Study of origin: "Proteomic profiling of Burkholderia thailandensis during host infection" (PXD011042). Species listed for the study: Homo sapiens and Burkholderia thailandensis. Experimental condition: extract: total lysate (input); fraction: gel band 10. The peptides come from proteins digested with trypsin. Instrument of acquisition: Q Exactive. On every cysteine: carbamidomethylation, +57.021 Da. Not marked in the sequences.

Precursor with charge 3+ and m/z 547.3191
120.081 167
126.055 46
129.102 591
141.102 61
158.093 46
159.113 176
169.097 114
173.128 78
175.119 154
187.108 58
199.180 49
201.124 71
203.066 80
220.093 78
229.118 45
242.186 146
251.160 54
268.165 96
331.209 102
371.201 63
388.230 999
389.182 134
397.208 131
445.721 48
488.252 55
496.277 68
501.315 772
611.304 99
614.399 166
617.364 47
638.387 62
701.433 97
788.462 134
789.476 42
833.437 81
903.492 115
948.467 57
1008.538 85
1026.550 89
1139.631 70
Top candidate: LKPAVEVDSSLIGGVR (confidence 98%)
Modified residues: none
Molecular formula: C72H126N20O23
Error: +3.0 ppm
Matched intensity: 71%
Cleavages seen: 10 of 15
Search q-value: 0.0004
Taxon: Burkholderia thailandensis
Stretches of unproven order: L1-K2, P3-E6, G14-V15
Peak labels: 388.230: y4; 501.315: y5; 614.399: y6; 175.119: y1; 242.186: b2; 788.462: y8; 397.208: int. PAVE; 903.492: y9; 169.097: int. PA; 331.209: y3; 611.304: int. PAVEVD; 701.433: y7; 268.165: int. PAV; 1026.550: b10; 1008.538: b10-H2O; 203.066: int. DS; 173.128: int. SL-CO; 201.124: int. SL; 1139.631: b11; 496.277: int. PAVEV; 371.201: y4-NH3; 638.387: b6; 141.102: int. PA-CO; 251.160: y5^2; 158.093: y1-NH3; 229.118: int. VE